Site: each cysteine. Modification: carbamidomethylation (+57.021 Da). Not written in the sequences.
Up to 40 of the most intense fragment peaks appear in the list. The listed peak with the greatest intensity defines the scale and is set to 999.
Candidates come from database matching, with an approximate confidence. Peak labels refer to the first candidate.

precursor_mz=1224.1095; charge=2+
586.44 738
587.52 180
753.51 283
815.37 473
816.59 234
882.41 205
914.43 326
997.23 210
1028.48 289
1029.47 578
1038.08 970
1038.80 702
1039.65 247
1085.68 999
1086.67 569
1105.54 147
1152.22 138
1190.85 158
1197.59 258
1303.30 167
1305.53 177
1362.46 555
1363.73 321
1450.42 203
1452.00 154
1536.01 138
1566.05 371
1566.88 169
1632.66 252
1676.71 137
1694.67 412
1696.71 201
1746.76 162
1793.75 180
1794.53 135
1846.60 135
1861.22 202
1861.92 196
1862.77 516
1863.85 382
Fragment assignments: 586.44 -> y6, 815.37 -> y8 +ND, 914.43 -> y9 +V, 1028.48 -> y10 +N, 1085.68 -> y11 +G, 1450.42 -> y14 +FAF, 1566.05 -> y15 +D, 1694.67 -> y16 +E, 1793.75 -> y17 +V, 1038.08 -> y20 2+ +PAL, 1152.22 -> y22 2+ +ID, 753.51 -> b8, 882.41 -> b9 +E, 997.23 -> b10 +D, 1362.46 -> b13 +FAF, 1632.66 -> b16 +GNV, 1746.76 -> b17 +N, 1861.92 -> b18 +D, 1676.71 -> y16-H2O, 1197.59 -> b12-H2O, 587.52 -> y6 13C, 1086.67 -> y11 13C, 1566.88 -> y15 13C
Rank 1: SGIDPALVEDFAFGNVNDPLAASK - 99%
Calculated monoisotopic mass: 2446.2016 Da
Precursor error: +1.2 ppm
Backbone bonds with an ion: 12 of 23
From protein: 3-ketoacyl-CoA thiolase (LEL_05214, A0A168HWV9)
Residues: 68-91

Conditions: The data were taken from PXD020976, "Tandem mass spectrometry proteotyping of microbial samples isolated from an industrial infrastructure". The sample was digested using trypsin. The data come from LTQ Orbitrap. Fragment tolerance: 0.5 m/z.